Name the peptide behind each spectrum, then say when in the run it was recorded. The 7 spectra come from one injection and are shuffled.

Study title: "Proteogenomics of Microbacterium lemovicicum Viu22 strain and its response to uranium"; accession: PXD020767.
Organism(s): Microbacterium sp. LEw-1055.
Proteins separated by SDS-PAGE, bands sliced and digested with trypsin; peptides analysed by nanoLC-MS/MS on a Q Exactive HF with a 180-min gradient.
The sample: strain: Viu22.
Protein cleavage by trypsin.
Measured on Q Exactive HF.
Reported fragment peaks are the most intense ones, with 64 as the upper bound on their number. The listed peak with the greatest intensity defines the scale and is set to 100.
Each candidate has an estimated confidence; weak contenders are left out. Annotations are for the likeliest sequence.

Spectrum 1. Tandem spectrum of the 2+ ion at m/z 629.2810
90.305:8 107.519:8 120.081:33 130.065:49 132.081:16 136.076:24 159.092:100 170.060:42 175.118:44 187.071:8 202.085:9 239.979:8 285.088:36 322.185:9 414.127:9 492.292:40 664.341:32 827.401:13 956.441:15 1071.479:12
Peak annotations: 175.118 = y1 +R, 322.185 = y2 +F, 492.292 = y4 +GL, 664.341 = y6 +GD, 827.401 = y7 +Y, 956.441 = y8 +E, 1071.479 = y9 +D, 120.081 = imm. F, 136.076 = imm. Y, 159.092 = imm. W
Interpretation: WDEYGDGLFR
Est. probability: 0.99
Competing matches: none
tR = 80.0 min

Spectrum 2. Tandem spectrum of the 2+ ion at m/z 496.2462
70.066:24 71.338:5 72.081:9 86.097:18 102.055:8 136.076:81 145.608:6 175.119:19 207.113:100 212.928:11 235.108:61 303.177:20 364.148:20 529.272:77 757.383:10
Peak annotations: 175.119 = y1 +R, 303.177 = y3 +AG, 529.272 = y5 +PE, 757.383 = y7 +EV, 235.108 = b2 +AY, 364.148 = b3 +E, 207.113 = a2, 70.066 = imm. P, 72.081 = imm. V, 102.055 = imm. E, 136.076 = imm. Y
Interpretation: AYEVPEAGR
Est. probability: 0.99
Competing matches: none
tR = 30.5 min

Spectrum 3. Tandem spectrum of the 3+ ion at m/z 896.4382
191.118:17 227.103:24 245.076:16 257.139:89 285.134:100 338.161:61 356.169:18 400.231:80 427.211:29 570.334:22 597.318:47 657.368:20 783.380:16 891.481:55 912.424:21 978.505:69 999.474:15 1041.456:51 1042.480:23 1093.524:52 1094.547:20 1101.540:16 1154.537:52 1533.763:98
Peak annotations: 400.231 = y4, 570.334 = y6 +GL, 657.368 = y7 +S, 891.481 = y9 +PH, 978.505 = y10 +S, 1093.524 = y11 +D, 1533.763 = y15, 285.134 = b2 +HF, 356.169 = b3 +A, 427.211 = b4 +A, 597.318 = b6 +GI, 783.380 = b8 +AD, 912.424 = b9 +E, 1041.456 = b10 +E, 1154.537 = b11 +I, 338.161 = b3-H2O, 257.139 = a2, 227.103 = internal-PE, 245.076 = internal-DE
Interpretation: HFAAGIADEEIPETIDSPHSGLPAGR
Est. probability: 0.99
Competing matches: none
tR = 68.1 min

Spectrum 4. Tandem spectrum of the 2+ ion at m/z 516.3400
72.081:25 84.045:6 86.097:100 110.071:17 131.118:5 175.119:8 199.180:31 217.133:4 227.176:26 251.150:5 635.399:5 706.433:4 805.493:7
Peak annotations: 175.119 = y1 +R, 635.399 = y5, 706.433 = y6 +A, 805.493 = y7 +V, 227.176 = b2 +LL, 199.180 = a2, 251.150 = internal-LH, 72.081 = imm. V, 86.097 = imm. L/I, 110.071 = imm. H
Interpretation: LLVAPLHLR
Est. probability: 0.99
Competing matches: none
tR = 59.2 min

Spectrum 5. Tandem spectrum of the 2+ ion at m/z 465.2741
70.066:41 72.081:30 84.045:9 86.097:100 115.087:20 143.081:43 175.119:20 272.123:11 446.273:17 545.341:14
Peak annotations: 175.119 = y1 +R, 446.273 = y4 +LTG, 545.341 = y5 +V, 143.081 = b2 +AA, 272.123 = b3 +E, 115.087 = a2, 72.081 = imm. V, 84.045 = imm. E-H2O, 86.097 = imm. L/I
Interpretation: AAELVLTGR
Est. probability: 0.99
Competing matches: none
tR = 42.7 min

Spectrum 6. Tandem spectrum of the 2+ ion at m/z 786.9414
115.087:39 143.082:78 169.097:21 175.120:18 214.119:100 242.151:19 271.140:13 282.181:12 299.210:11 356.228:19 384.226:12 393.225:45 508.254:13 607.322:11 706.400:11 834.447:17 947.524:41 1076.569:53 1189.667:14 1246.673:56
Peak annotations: 175.120 = y1 +R, 393.225 = y3 +FA, 508.254 = y4 +D, 607.322 = y5 +V, 706.400 = y6 +V, 834.447 = y7 +Q, 947.524 = y8 +L, 1076.569 = y9 +E, 1189.667 = y10 +I, 1246.673 = y11 +G, 143.082 = b2 +AA, 214.119 = b3 +A, 384.226 = b5 +LG, 115.087 = a2, 356.228 = a5, 242.151 = internal-LQ
Interpretation: AAALGIELQVVDFAR
Est. probability: 0.99
Competing matches: none
tR = 103.2 min

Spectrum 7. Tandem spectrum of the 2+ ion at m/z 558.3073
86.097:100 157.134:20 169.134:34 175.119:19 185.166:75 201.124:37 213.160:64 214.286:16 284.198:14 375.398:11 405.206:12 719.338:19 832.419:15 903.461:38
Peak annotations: 175.119 = y1 +R, 405.206 = y3 +ET, 719.338 = y6 +AQD, 832.419 = y7 +L, 903.461 = y8 +A, 213.160 = b2 +LV, 284.198 = b3 +A, 185.166 = a2, 86.097 = imm. L/I
Interpretation: LVALAQDETR
Est. probability: 0.99
Competing matches: none
tR = 36.6 min